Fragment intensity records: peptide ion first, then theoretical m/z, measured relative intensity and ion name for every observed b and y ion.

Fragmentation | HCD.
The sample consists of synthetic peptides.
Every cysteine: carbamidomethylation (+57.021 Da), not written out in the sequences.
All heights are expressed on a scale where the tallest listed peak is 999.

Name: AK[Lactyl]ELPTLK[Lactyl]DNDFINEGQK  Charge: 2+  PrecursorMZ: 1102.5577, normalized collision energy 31
147.11 48 y(1)+
272.16 628 b(2)+
275.17 20 y(2)+
332.19 158 y(3)+
401.20 999 b(3)+
461.24 45 y(4)+
514.29 214 b(4)+
575.28 184 y(5)+
611.34 10 b(5)+
688.36 58 y(6)+
690.33 7 y(11)++
712.39 58 b(6)+
746.87 12 y(12)++
825.47 46 b(7)+
835.43 91 y(7)+
845.92 270 y(14)++
902.46 103 y(15)++
950.46 21 y(8)+
1025.59 17 b(8)+
1064.50 47 y(9)+
1140.61 7 b(9)+
1179.53 163 y(10)+
1254.66 5 b(10)+
1369.68 2 b(11)+
1379.64 154 y(11)+
1492.73 52 y(12)+
1516.75 6 b(12)+
1593.78 17 y(13)+
1690.83 279 y(14)+
1803.91 16 y(15)+
1932.95 11 y(16)+

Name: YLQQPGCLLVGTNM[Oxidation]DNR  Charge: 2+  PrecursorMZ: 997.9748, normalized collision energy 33
175.12 187 y(1)+
277.15 558 b(2)+
289.16 781 y(2)+
404.19 80 y(3)+
405.21 746 b(3)+
533.27 140 b(4)+
665.27 104 y(5)+
766.31 107 y(6)+
823.34 999 y(7)+
922.40 599 y(8)+
1035.49 424 y(9)+
1148.57 213 y(10)+

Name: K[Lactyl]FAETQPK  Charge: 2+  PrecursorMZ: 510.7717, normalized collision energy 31
147.11 110 y(1)+
244.17 639 y(2)+
325.16 1 b(5)++
337.18 4 y(6)++
348.19 252 b(2)+
372.22 42 y(3)+
389.19 3 b(6)++
410.71 2 y(7)++
419.23 196 b(3)+
473.27 199 y(4)+
548.27 42 b(4)+
602.31 207 y(5)+
649.32 13 b(5)+
673.35 999 y(6)+
777.38 23 b(6)+
820.42 454 y(7)+
874.43 1 b(7)+

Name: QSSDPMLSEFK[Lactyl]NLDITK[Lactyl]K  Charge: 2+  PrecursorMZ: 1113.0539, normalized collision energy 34
147.11 267 y(1)+
216.10 213 b(2)+
347.23 574 y(2)+
418.16 271 b(4)+
448.28 749 y(3)+
515.21 95 b(5)+
561.36 468 y(4)+
646.25 113 b(6)+
676.39 571 y(5)+
759.33 148 b(7)+
789.47 247 y(6)+
903.51 508 y(7)+
904.48 183 y(14)++
1103.63 378 y(8)+
1250.70 408 y(9)+
1379.74 260 y(10)+
1466.77 999 y(11)+
1579.86 364 y(12)+
1710.90 69 y(13)+
1807.95 338 y(14)+

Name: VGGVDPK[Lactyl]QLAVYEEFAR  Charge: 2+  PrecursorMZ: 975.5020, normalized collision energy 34
157.10 268 b(2)+
175.12 348 y(1)+
214.12 383 b(3)+
246.16 80 y(2)+
313.19 78 b(4)+
393.22 180 y(3)+
428.21 209 b(5)+
522.27 198 y(4)+
651.31 166 y(5)+
725.38 283 b(7)+
761.90 388 y(12)++
814.37 700 y(6)+
853.44 90 b(8)+
913.44 455 y(7)+
966.53 32 b(9)+
984.48 996 y(8)+
1037.56 34 b(10)+
1097.56 833 y(9)+
1225.62 896 y(10)+
1425.74 181 y(11)+
1522.79 999 y(12)+
1637.82 205 y(13)+

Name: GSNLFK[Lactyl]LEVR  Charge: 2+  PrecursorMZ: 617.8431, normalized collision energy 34
175.12 805 y(1)+
259.10 173 b(3)+
274.19 222 y(2)+
372.19 104 b(4)+
403.23 135 y(3)+
432.25 57 y(6)++
516.31 311 y(4)+
716.43 640 y(5)+
832.46 61 b(7)+
863.50 999 y(6)+
976.58 250 y(7)+
1090.63 58 y(8)+

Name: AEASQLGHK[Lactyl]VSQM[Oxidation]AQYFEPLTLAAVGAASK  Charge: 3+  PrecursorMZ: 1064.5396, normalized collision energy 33
147.11 338 y(1)+
201.09 524 b(2)+
234.14 278 y(2)+
305.18 187 y(3)+
376.22 278 y(4)+
433.24 619 y(5)+
532.31 351 y(6)+
603.35 495 y(7)+
674.38 282 y(8)+
787.47 326 y(9)+
888.51 265 y(10)+
994.50 250 b(9)+
1093.56 446 b(10)+
1098.65 999 y(12)+
1537.83 394 y(15)+

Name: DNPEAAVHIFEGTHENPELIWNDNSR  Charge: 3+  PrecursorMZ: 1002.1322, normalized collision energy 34
175.12 149 y(1)+
230.08 319 b(2)+
262.15 30 y(2)+
327.13 78 b(3)+
376.19 331 y(3)+
456.17 154 b(4)+
491.22 70 y(4)+
527.21 174 b(5)+
598.25 241 b(6)+
605.26 195 y(5)+
622.31 55 y(10)++
697.32 61 b(7)+
759.85 62 b(14)++
791.34 593 y(6)+
812.38 50 y(13)++
824.37 44 b(15)++
834.37 110 b(8)+
881.40 141 b(16)++
891.41 82 y(15)++
904.43 434 y(7)+
947.46 94 b(9)+
955.93 34 y(16)++
1017.51 356 y(8)+
1029.47 109 y(17)++
1086.01 97 y(18)++
1146.55 206 y(9)+
1154.54 385 y(19)++
1204.07 86 y(20)++
1223.57 34 b(11)+
1239.59 120 y(21)++
1243.61 999 y(10)+
1275.11 81 y(22)++
1339.63 53 y(23)++
1357.65 447 y(11)+
1381.64 57 b(13)+
1388.16 34 y(24)++
1486.69 218 y(12)+
1623.75 42 y(13)+
1781.82 46 y(15)+